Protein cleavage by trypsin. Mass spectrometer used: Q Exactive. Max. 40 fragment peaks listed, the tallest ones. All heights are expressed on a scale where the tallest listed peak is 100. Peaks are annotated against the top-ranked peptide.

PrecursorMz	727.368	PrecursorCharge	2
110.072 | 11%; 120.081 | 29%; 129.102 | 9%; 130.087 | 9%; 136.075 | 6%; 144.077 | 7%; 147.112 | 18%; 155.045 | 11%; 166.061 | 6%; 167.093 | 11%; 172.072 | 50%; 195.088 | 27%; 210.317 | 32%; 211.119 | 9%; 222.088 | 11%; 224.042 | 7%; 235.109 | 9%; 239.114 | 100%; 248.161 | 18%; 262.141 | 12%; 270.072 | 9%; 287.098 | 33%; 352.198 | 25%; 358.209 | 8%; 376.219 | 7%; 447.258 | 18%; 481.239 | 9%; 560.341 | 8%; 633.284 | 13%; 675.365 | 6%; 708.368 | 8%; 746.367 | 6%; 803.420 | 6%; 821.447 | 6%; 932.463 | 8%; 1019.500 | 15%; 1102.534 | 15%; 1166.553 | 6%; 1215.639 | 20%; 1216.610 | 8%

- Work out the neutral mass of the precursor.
  1452.721 Da, found by subtracting 1.00728 from the m/z and multiplying the difference by 2.

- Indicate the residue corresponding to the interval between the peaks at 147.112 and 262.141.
  The spacing comes out at 115.029. That corresponds to aspartate (D), residue mass 115.027.

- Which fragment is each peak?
  y1 +K: 147.112
y2 +D: 262.141
y5 +NQE: 633.284
y6 +I: 746.367
y9 +ENL: 1102.534
y10 +L: 1215.639
b2 +TH: 239.114
b3 +L: 352.198
b4 +E: 481.239
b6 +NL: 708.368
b7 +I: 821.447
y1-H2O: 129.102
y1-NH3: 130.087
a2: 211.119
imm H: 110.072

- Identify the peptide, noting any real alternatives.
  THLENLINQEDK - 0.99

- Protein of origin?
  RNA polymerase sigma-54 factor (sigL, P24219), residues 380 to 391.

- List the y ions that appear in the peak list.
  y1, y2, y5, y6, y9 and y10.